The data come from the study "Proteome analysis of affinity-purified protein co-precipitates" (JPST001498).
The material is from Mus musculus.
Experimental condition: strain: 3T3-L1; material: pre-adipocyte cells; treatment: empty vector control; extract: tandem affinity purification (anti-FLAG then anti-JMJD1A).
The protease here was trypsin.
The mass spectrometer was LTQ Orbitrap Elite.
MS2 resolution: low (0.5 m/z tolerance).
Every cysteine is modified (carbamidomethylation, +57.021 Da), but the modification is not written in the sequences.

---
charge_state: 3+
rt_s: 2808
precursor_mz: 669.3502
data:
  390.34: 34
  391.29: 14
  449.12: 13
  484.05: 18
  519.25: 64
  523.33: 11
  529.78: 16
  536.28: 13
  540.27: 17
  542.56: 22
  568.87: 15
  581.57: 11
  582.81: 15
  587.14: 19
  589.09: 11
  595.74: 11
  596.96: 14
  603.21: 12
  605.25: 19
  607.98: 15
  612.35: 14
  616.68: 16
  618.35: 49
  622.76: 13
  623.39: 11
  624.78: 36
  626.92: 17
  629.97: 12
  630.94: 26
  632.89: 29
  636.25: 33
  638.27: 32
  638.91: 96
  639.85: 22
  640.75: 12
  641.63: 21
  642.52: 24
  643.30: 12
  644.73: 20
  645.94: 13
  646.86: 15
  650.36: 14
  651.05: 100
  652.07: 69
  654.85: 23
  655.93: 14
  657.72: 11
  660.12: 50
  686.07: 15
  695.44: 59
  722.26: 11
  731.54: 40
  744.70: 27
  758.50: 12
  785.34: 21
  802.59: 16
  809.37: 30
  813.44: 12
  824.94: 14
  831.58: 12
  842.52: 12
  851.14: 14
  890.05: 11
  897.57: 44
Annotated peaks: 390.34 [y3 +TNR] | 519.25 [y4 +E] | 618.35 [y5 +V] | 731.54 [y6 +L] | 802.59 [y7 +A] | 897.57 [y15++] | 638.27 [b11++] | 744.70 [b13++ +LV] | 809.37 [b14++ +E]
Proposed peptides:
#1 VLNETRAQYEALVETNR	probable, 90%
Modified residues: none
Precursor error: +2.9 ppm
Backbone bonds with an ion: 6 of 16
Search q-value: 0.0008